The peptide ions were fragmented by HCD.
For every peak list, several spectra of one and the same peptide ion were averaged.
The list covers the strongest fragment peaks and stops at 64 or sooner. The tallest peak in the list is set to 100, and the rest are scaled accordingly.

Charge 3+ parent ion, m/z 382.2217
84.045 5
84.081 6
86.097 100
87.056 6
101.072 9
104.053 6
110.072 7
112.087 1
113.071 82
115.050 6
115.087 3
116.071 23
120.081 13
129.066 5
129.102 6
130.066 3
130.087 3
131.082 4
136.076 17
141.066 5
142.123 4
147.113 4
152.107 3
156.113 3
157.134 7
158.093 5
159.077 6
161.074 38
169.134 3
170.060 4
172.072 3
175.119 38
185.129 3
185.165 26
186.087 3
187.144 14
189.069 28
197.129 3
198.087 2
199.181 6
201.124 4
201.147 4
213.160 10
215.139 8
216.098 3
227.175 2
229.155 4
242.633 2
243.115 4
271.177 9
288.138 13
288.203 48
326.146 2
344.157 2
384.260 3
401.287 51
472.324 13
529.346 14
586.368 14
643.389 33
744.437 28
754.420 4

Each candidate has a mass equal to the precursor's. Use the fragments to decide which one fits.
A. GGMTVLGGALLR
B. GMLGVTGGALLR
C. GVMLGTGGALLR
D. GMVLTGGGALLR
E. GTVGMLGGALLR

D, sequence GMVLTGGGALLR. Match counts for b and y ions: 8 for A, 8 for B, 9 for C, 11 for D and 8 for E.

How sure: confident, 99%
Interpreted peaks:
175.12 y(1)
288.20 y(2)
401.29 y(3)
201.15 y(3)^2
472.32 y(4)
529.35 y(5)
586.37 y(6)
643.39 y(7)
744.44 y(8)
189.07 b(2)
288.14 b(3)
158.09 y(1)-NH3
271.18 y(2)-NH3
384.26 y(3)-NH3
161.07 a(2)
87.06 internal GG-CO
101.07 internal GA-CO
115.05 internal GG
129.07 internal GA
131.08 internal TG-CO
141.07 internal TG-H2O
157.13 internal AL-CO
159.08 internal TG
172.07 internal GGG
185.13 internal AL
185.17 internal VL-CO
186.09 internal GGA
187.14 internal LT-CO
197.13 internal LT-H2O
198.09 internal TGG-H2O
199.18 internal LL-CO
213.16 internal VL
215.14 internal LT
216.10 internal TGG
227.18 internal LL
86.10 imm. L/I
104.05 imm. M
112.09 imm. R-NH3